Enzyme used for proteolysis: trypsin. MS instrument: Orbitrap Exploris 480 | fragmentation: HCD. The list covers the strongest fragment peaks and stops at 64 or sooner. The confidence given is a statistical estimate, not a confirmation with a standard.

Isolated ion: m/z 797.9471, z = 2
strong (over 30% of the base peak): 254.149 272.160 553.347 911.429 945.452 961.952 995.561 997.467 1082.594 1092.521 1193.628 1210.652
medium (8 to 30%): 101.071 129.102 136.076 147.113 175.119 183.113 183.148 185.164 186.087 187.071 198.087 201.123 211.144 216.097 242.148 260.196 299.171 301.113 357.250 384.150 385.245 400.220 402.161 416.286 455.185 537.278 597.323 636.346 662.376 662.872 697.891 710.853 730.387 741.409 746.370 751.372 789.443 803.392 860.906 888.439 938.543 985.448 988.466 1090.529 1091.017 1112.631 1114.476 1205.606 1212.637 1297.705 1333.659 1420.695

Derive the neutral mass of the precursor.
1593.880 Da, calculated as (m/z − 1.00728) × 2.

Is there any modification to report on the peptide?
The answer is no.

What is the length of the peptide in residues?
Residues: 15.

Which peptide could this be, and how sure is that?
ISALQGSFKGVFVNK
Posterior probability: 95%

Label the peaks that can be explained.
101.071 is imm(Q) | 129.102 is y1-H2O | 147.113 is y1 | 183.113 is b2-H2O | 201.123 is b2 | 254.149 is b3-H2O | 272.160 is b3 | 299.171 is int. LQG | 357.250 is a4 | 385.245 is b4 | 400.220 is int. SALQ | 597.323 is y11-NH3^2+ | 662.376 is y12^2+ | 697.891 is y13^2+ | 741.409 is y14^2+ | 789.443 is prec-NH3^2+ | 938.543 is y8 | 1082.594 is y10 | 1193.628 is y11-NH3 | 1210.652 is y11

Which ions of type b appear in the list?
b2, b3 and b4.

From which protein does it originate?
Uncharacterized protein (BILFYP9_03773, A0A6N2WTI4, Bacteroides intestinalis), residues 306 to 320 (other genes whose proteins hold it: 4).

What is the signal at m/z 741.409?
mz=741.409; ion=y14^2+; description=the last 14 residues (SALQGSFKGVFVNK), charge 2+